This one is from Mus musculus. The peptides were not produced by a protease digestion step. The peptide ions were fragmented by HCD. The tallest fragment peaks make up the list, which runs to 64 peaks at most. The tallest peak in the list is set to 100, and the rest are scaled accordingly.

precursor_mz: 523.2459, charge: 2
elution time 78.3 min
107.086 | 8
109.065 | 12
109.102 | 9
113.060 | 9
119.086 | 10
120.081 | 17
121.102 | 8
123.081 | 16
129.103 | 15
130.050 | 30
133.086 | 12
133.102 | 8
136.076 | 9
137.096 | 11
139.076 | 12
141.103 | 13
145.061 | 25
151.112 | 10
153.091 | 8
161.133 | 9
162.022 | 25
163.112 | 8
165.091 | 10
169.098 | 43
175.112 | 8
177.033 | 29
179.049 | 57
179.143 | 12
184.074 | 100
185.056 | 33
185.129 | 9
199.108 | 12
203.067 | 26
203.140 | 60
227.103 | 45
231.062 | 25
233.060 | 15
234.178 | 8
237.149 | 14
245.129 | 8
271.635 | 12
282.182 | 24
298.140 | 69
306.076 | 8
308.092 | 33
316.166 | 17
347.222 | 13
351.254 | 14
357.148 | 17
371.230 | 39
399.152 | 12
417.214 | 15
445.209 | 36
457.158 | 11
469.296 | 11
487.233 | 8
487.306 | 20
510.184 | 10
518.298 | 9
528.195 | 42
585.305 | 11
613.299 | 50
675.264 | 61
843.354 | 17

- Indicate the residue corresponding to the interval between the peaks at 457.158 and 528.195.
  For a gap of 71.037, the match is alanine (A), with residue mass 71.037.

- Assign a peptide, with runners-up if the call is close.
  1. DDPEAFPALA [0.99]

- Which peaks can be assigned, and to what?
  298.140,int. PEA
675.264,b6
203.140,y2
613.299,int. PEAFPA
528.195,b5
371.230,y4
445.209,int. PEAF
203.067,a2
231.062,b2
282.182,int. PAL
120.081,imm F
843.354,b8
316.166,int. AFP
457.158,b4
510.184,b5-H2O
185.129,y2-H2O
518.298,y5

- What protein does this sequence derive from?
  SERPINE1 mRNA-binding protein 1 (Serbp1, Q9CY58), residues 398 to 407.